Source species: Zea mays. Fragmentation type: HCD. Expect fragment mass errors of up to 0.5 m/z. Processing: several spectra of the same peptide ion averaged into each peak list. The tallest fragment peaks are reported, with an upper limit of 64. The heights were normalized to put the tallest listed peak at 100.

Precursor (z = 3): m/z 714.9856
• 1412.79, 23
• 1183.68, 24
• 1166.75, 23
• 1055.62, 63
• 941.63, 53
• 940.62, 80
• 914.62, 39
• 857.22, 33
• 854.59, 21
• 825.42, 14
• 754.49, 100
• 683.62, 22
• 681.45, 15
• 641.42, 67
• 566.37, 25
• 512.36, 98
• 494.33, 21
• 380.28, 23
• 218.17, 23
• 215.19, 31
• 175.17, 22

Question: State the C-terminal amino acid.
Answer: Lysine, i.e. K.

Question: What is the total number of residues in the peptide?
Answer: It contains 19 residues.

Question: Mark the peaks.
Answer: 754.49 [y6] | 512.36 [y4] | 940.62 [y8] | 641.42 [y5] | 1055.62 [y9] | 914.62 [y16^2] | 857.22 [y15^2] | 1183.68 [y10] | 1412.79 [y12] | 494.33 [y4-18]

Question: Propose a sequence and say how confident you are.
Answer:
* DEADVNSNDQDSVLEHLDK (confident, 99%)